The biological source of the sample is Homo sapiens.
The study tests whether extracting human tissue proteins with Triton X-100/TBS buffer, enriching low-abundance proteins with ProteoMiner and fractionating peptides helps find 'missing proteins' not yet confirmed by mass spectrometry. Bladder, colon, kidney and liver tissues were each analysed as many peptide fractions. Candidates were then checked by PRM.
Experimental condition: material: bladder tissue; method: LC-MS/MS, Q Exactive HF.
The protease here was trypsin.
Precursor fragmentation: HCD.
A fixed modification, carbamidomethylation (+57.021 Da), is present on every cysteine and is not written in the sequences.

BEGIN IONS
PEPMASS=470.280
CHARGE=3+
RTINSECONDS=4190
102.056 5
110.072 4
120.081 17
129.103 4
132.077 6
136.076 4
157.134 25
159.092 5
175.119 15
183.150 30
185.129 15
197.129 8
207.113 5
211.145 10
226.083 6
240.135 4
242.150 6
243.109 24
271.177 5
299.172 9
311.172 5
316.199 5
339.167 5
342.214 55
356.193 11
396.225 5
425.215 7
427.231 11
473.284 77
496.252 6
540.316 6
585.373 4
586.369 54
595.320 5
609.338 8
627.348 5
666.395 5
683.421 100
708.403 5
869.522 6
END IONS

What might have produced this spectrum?
ALNQLSVPLGQLR (confidence 99%)

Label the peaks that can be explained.
* 157.134 = a2
* 175.119 = y1
* 183.150 = int(PL-CO)
* 185.129 = b2
* 197.129 = int(VP)
* 211.145 = int(PL)
* 242.150 = int(QL)
* 243.109 = int(NQ)
* 271.177 = a3
* 299.172 = b3
* 342.214 = y6²⁺
* 356.193 = int(LNQ)
* 396.225 = int(PLGQ)
* 427.231 = b4
* 473.284 = y4
* 540.316 = b5
* 586.369 = y5
* 609.338 = b6-H2O
* 627.348 = b6
* 666.395 = y6-NH3
* 683.421 = y6
* 708.403 = b7-H2O
* 869.522 = y8

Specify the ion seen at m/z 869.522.
Peak at m/z 869.522, assigned y8: the last 8 residues (SVPLGQLR), charge 1+.